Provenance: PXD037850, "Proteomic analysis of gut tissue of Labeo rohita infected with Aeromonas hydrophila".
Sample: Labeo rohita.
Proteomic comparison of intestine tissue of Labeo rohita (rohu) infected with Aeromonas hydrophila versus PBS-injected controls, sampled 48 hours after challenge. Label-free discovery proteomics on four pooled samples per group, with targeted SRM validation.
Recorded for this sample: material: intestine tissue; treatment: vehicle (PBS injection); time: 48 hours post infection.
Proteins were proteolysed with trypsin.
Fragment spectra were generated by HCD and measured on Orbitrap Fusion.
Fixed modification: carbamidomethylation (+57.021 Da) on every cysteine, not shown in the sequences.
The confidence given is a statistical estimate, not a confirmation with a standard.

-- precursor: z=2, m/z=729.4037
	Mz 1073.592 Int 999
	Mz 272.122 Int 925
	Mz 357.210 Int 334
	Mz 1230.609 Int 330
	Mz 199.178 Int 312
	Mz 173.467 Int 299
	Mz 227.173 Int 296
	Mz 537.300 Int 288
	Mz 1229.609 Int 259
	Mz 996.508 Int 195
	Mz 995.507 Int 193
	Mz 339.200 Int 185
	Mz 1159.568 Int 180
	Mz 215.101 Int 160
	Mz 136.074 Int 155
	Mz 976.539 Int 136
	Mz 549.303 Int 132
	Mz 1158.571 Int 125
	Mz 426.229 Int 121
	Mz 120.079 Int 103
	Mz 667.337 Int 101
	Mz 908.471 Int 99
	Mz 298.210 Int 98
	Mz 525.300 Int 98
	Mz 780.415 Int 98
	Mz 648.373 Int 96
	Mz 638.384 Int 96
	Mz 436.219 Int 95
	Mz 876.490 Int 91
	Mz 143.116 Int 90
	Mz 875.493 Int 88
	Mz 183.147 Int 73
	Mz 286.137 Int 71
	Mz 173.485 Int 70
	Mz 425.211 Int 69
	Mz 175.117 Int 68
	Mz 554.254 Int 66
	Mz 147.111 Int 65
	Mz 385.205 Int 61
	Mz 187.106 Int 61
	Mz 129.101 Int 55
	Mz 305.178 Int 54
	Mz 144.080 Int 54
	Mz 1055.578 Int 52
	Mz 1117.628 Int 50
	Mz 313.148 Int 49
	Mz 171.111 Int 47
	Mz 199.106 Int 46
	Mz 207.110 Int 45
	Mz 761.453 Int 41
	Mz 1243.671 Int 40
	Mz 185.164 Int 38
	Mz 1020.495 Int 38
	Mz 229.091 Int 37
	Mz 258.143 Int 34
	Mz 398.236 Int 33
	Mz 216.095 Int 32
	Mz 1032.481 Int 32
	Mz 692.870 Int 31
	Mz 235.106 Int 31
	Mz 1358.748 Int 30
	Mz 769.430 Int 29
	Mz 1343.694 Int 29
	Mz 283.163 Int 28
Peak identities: y1 +K (147.111); y3 +GT (305.178); y4 +M (436.219); y5 +I (549.303); y6 +V (648.373); y7 +L (761.453); y8 +N (875.493); y9 +T (976.539); y10 +P (1073.592); y10++ (537.300); b2 +VD (215.101); b3 +G (272.122); b4 +L (385.205); y1-H2O (129.101); y10-H2O (1055.578); a2 (187.106); a4 (357.210); internal DGL (286.137); internal PTN (313.148); internal LPTN (426.229); internal PTNLV (525.300); internal PTNLVI (638.384); y8 iso1 (876.490)
Suggested sequence: VDGLPTNLVIMGTK, 99%
Molecular formula: C64H112N16O20S
Monoisotopic mass: 1456.7960 Da
Error: -2.1 ppm
Backbone bonds with an ion: 11 of 13
Protein match: protein O-GlcNAcase (ROHU_036697, A0A498MT67)
Position in protein: 1672-1685
Protein's organism: Labeo rohita
Further peaks fit a co-eluting peptide: ILAYSQLLESYR [z=2] - y1 (175.117); b2 (227.173); b3 (298.210); y3 (425.211); y4 (554.254); y5 (667.337); y6 (780.415); y7 (908.471); y8 (995.507); y9 (1158.571); y10 (1229.609)